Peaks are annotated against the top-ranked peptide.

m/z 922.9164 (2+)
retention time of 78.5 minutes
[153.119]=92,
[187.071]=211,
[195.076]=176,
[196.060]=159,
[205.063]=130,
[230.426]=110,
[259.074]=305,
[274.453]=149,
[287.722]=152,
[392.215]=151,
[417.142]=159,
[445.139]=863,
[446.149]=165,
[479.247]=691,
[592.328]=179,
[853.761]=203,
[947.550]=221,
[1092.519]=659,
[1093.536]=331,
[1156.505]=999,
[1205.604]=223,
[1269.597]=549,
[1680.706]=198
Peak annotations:
| m/z | ion |
|---|---|
| 392.215 | y4 |
| 479.247 | y5 +S |
| 592.328 | y6 +I |
| 1156.505 | y11 |
| 1269.597 | y12 +L |
| 1092.519 | y11-CH4SO |
| 1205.604 | y12-CH4SO |
| 259.074 | b2-H2O |
| 445.139 | b4-H2O |
| 1680.706 | b16-H2O |
| 187.071 | int. GE |
| 205.063 | int. M(+15.99)G |
Potential peptides:
1. EM(+15.99)GELLSSM(+15.99)NEISASSK [probable]
Elemental formula: C73H125N19O32S2
Error: +0.2 ppm
Bond coverage: 5 of 16

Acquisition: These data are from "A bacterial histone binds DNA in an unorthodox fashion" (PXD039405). Recorded for this sample: organism: Bdellovibrio bacteriovorus; material: cells; extract: whole cell extract; method: Q Exactive, HCD, 120 min gradient. The proteins underwent trypsin digestion. MS/MS fragmentation: HCD.